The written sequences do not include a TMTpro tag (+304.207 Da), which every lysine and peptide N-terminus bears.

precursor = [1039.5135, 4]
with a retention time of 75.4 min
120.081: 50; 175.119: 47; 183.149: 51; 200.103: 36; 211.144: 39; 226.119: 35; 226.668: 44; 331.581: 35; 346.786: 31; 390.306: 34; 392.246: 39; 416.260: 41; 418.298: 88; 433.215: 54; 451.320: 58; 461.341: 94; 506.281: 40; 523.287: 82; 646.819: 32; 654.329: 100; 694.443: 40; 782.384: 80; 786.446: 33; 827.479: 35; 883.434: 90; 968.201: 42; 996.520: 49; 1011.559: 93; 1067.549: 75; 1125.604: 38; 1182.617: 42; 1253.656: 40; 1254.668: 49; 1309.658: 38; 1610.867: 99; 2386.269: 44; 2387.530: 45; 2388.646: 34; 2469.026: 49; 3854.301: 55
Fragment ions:
120.081,immonium F
175.119,y1
183.149,int(PL-CO)
200.103,int(AQ)
211.144,int(PL)
226.119,int(PQ)
392.246,b1
416.260,y3
506.281,y8^2+
523.287,b2
654.329,b3
782.384,b4
786.446,y6
883.434,b5
996.520,b6
1011.559,y8
1067.549,b7
1125.604,y9
1182.617,y10
1253.656,y11
1254.668,y11 isotope
1309.658,b9
1610.867,y14
Match: SMMQTLAQNPDFAAQM[Oxidation]M[Oxidation]VNVPLFAGNPQLQEQLR
Reliability: 90%
Not ruled out: -
Mods: oxidation on M16 and oxidation on M17
Formula: C173[13C]7H289N47[15N]2O55S4
Theoretical neutral mass: 4154.0382 Da
Explained intensity: 61%
Cleavages seen: 16 of 33
Organism: Homo sapiens
Measured neutral mass: 4154.025 Da
Order not shown by the fragments: Q8-N9, P10-V20, P21-F23, P27-Q28, L29-E31, Q32-L33

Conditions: Sample species: Homo sapiens. Conditions of this sample: strain: LNCaP; material: nuclear lysate. Cleaved with trypsin. Instrument and fragmentation method: Orbitrap Exploris 480, HCD.